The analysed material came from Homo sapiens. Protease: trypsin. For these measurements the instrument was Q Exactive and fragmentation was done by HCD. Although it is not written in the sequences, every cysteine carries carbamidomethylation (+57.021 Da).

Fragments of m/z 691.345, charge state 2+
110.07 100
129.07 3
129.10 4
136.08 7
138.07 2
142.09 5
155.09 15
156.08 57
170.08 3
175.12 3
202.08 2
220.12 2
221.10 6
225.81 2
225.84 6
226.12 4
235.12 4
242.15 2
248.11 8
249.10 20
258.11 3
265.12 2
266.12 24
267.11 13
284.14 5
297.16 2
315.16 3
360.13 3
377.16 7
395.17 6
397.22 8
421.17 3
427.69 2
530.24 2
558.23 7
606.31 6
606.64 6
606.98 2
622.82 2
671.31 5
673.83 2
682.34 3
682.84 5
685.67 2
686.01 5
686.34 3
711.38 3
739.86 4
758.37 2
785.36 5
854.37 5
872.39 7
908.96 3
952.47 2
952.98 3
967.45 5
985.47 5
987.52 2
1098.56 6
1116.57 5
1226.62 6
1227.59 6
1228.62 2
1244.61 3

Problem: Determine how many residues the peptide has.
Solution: Peptide length = 11 residues.

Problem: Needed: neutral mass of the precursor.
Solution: 1380.675 Da, the result of (m/z minus 1.00728) times 2.

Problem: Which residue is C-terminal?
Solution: H, histidine.

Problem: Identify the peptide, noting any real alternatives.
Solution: HQEYLNSILQH (99%)

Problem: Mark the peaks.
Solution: 110.07 [immonium H]; 136.08 [immonium Y]; 138.07 [y(1)-H2O]; 156.08 [y(1)]; 202.08 [internal-NS]; 242.15 [internal-LQ]; 248.11 [b(2)-H2O]; 249.10 [b(2)-NH3]; 258.11 [internal-QE]; 266.12 [b(2)]; 267.11 [y(2)-NH3]; 284.14 [y(2)]; 297.16 [internal-LNS-H2O]; 315.16 [internal-LNS]; 377.16 [b(3)-H2O]; 395.17 [b(3)]; 397.22 [y(3)]; 421.17 [internal-QEY]; 427.69 [b(7)-H2O^2+]; 558.23 [b(4)]; 622.82 [y(10)^2+]; 671.31 [b(5)]; 682.34 [precursor-H2O^2+]; 682.84 [precursor-NH3^2+]; 711.38 [y(6)]; 785.36 [b(6)]; 854.37 [b(7)-H2O]; 872.39 [b(7)]; 967.45 [b(8)-H2O]; 985.47 [b(8)]; 987.52 [y(8)]; 1098.56 [b(9)]; 1116.57 [y(9)]; 1226.62 [b(10)]; 1227.59 [y(10)-NH3]; 1244.61 [y(10)]

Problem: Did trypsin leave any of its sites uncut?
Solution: Count: 0.

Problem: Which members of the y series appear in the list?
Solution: y1, y2, y3, y6, y8, y9 and y10.

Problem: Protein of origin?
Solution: SWI/SNF-related matrix-associated actin-dependent regulator of chromatin subfamily A member 2 (SMARCA2, P51531), residues 448 to 458 (not unique: other genes encoding it, 1).